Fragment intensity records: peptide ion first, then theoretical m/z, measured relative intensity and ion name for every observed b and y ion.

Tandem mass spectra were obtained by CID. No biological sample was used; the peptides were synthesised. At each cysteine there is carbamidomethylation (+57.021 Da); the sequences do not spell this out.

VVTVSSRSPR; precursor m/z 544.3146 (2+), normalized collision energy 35
```text
175.119[34.0%] "y1+"
199.144[66.5%] "b2+"
272.172[39.0%] "y2+"
300.192[55.5%] "b3+"
301.672[14.7%] "y5++"
345.188[14.1%] "y6++"
359.204[76.0%] "y3+"
365.216[1.5%] "b7++"
394.722[29.1%] "y7++"
399.260[10.0%] "b4+"
445.246[100.0%] "y8++"
457.259[4.5%] "b9++"
486.292[32.9%] "b5+"
494.780[69.1%] "y9++"
515.305[13.6%] "y4+"
573.324[1.3%] "b6+"
602.337[17.5%] "y5+"
689.369[52.3%] "y6+"
729.425[76.6%] "b7+"
788.437[43.5%] "y7+"
816.457[42.2%] "b8+"
889.485[53.9%] "y8+"
913.510[30.2%] "b9+"
988.553[3.9%] "y9+"
```

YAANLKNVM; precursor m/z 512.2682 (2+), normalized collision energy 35
```text
150.058[13.0%] "y1+"
235.108[39.5%] "b2+"
246.136[0.1%] "y4++"
249.127[6.6%] "y2+"
306.145[10.8%] "b3+"
331.187[0.3%] "b6++"
363.170[2.6%] "y3+"
388.208[3.4%] "b7++"
395.218[2.4%] "y7++"
420.188[9.3%] "b4+"
430.737[2.2%] "y8++"
437.743[49.2%] "b8++"
491.265[33.2%] "y4+"
533.272[18.8%] "b5+"
604.349[17.8%] "y5+"
661.367[7.0%] "b6+"
718.392[25.0%] "y6+"
775.410[18.9%] "b7+"
789.429[70.5%] "y7+"
860.466[6.2%] "y8+"
874.478[100.0%] "b8+"
```

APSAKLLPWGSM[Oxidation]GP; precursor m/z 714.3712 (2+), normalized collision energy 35
```text
256.129[1.2%] "b3+"
320.127[2.5%] "y3+"
327.166[2.3%] "b4+"
341.218[0.8%] "b7++"
407.159[1.4%] "y4+"
455.261[3.3%] "b5+"
464.181[4.1%] "y5+"
511.295[1.2%] "b10++"
551.292[2.0%] "y10++"
568.345[10.9%] "b6+"
586.810[1.2%] "y11++"
628.329[10.0%] "b12++"
630.326[3.1%] "y12++"
650.260[7.5%] "y6+"
656.840[11.3%] "b13++"
678.853[6.9%] "y13++"
681.429[100.0%] "b7+"
747.313[99.6%] "y7+"
778.482[3.6%] "b8+"
860.397[8.6%] "y8+"
964.561[11.2%] "b9+"
973.481[4.6%] "y9+"
1021.583[4.5%] "b10+"
1101.576[2.3%] "y10+"
1108.615[3.2%] "b11+"
1172.613[1.2%] "y11+"
1255.650[1.9%] "b12+"
1259.645[1.6%] "y12+"
1312.672[1.2%] "b13+"
```

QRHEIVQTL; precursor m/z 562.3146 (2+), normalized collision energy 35
```text
233.150[16.0%] "y2+"
276.138[0.7%] "b4++"
285.167[9.3%] "b2+"
361.208[16.6%] "y3+"
382.214[3.9%] "b6++"
420.235[0.1%] "y7++"
422.226[3.7%] "b3+"
446.243[80.3%] "b7++"
460.277[10.3%] "y4+"
496.767[100.0%] "b8++"
498.285[9.8%] "y8++"
551.268[9.6%] "b4+"
573.361[3.2%] "y5+"
664.353[37.6%] "b5+"
702.403[1.8%] "y6+"
763.421[48.9%] "b6+"
839.462[12.0%] "y7+"
891.480[17.3%] "b7+"
992.527[1.1%] "b8+"
```

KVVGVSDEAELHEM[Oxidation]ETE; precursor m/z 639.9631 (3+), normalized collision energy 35
```text
228.171[0.7%] "b2+"
242.168[0.3%] "b5++"
249.108[3.9%] "y2+"
327.239[0.6%] "b3+"
343.198[0.5%] "b7++"
378.151[1.1%] "y3+"
384.261[0.6%] "b4+"
396.147[0.5%] "y6++"
407.719[0.3%] "b8++"
443.237[2.1%] "b9++"
452.689[0.5%] "y7++"
483.329[2.4%] "b5+"
517.211[0.8%] "y8++"
525.186[1.3%] "y4+"
564.301[1.5%] "b11++"
570.361[1.0%] "b6+"
617.251[1.8%] "y10++"
632.830[1.0%] "b12++"
654.229[0.6%] "y5+"
674.764[0.5%] "y11++"
685.388[2.1%] "b7+"
697.352[3.0%] "b13++"
718.280[1.3%] "y12++"
770.869[18.8%] "b14++"
791.288[1.3%] "y6+"
796.325[0.8%] "y14++"
814.430[2.0%] "b8+"
835.391[40.7%] "b15++"
845.859[0.9%] "y15++"
885.914[100.0%] "b16++"
895.393[11.0%] "y16++"
904.372[0.6%] "y7+"
1014.510[1.5%] "b10+"
1033.414[0.5%] "y8+"
1104.451[0.2%] "y9+"
1127.594[0.4%] "b11+"
1264.653[0.1%] "b12+"
1393.696[0.1%] "b13+"
```

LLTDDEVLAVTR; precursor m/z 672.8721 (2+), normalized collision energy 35
```text
227.175[16.2%] "b2+"
276.167[25.0%] "y2+"
328.223[6.0%] "b3+"
375.235[31.9%] "y3+"
394.237[0.2%] "y7++"
443.250[4.8%] "b4+"
446.272[52.3%] "y4+"
558.277[8.3%] "b5+"
559.356[62.0%] "y5+"
559.788[62.0%] "y10++"
616.330[7.9%] "y11++"
658.425[17.5%] "y6+"
687.320[5.3%] "b6+"
786.388[23.0%] "b7+"
787.467[20.3%] "y7+"
899.472[26.2%] "b8+"
902.494[17.8%] "y8+"
970.509[24.2%] "b9+"
1017.521[19.2%] "y9+"
1069.578[28.4%] "b10+"
1118.569[100.0%] "y10+"
1170.625[4.5%] "b11+"
1231.653[1.1%] "y11+"
```

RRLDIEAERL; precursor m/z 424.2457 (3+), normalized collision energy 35
```text
132.102[2.0%] "y1+"
157.108[2.2%] "b2++"
209.126[0.1%] "y3++"
213.650[1.6%] "b3++"
271.164[100.0%] "b4++"
288.203[5.9%] "y2+"
309.166[0.2%] "y5++"
313.210[1.5%] "b2+"
327.706[2.6%] "b5++"
392.227[14.9%] "b6++"
427.746[0.9%] "b7++"
479.764[0.1%] "y8++"
488.283[11.6%] "y4+"
492.267[13.2%] "b8++"
541.320[0.8%] "b4+"
570.318[2.3%] "b9++"
617.325[9.6%] "y5+"
730.409[26.0%] "y6+"
845.436[0.3%] "y7+"
958.520[0.4%] "y8+"
983.527[0.1%] "b8+"
```

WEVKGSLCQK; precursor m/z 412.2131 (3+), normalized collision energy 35
```text
138.089[0.1%] "y2++"
147.113[0.9%] "y1+"
218.105[0.6%] "y3++"
272.150[0.6%] "b4++"
274.647[2.2%] "y4++"
275.171[5.4%] "y2+"
316.129[7.3%] "b2+"
344.177[0.9%] "b6++"
346.673[10.1%] "y6++"
400.719[100.0%] "b7++"
415.198[0.3%] "b3+"
435.202[6.4%] "y3+"
460.255[27.7%] "y8++"
480.734[1.0%] "b8++"
524.776[41.9%] "y9++"
548.286[2.3%] "y4+"
600.314[0.4%] "b5+"
635.318[1.2%] "y5+"
687.346[0.1%] "b6+"
692.340[5.1%] "y6+"
800.430[0.1%] "b7+"
820.435[0.3%] "y7+"
960.461[0.2%] "b8+"
```